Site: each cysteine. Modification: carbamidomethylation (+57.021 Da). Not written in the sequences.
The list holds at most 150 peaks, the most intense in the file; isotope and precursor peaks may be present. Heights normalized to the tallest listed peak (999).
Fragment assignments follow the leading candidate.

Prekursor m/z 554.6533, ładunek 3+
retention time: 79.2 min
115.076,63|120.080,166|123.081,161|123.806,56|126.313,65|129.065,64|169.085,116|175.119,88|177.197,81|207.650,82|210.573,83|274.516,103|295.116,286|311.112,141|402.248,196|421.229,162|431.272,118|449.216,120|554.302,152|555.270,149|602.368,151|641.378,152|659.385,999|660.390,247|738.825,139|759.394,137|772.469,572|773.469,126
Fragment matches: y1 = 175.119; y3 = 402.248; y5 = 602.368; y6 = 659.385; y7 = 772.469; b2 = 129.065; y6-H2O = 641.378; b8-H2O = 759.394; imm. F = 120.080; y6 iso1 = 660.390; y7 iso1 = 773.469
Interpretation: GASILGMFILGSLVQR [90%]
Modified residues: none; Molecular formula: C75H128N20O20S; Monoisotopic mass: 1660.9334 Da; Mass error: +2.8 ppm; Intensity explained: 58%; Source protein: PTS system, mannose/fructose/sorbose family, IID component (ANACAC_03620, B0MJ15); Location: 184-199; Taxon: Anaerostipes caccae; Measured neutral mass: 1660.938 Da

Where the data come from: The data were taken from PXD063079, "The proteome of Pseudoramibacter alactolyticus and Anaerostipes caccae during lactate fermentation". Organisms in this study: Anaerostipes caccae and Pseudoramibacter alactolyticus. Experimental condition: material: cells; time: mid-exponential phase. Cleaved with trypsin. Acquisition details: instrument Q Exactive, fragmentation HCD.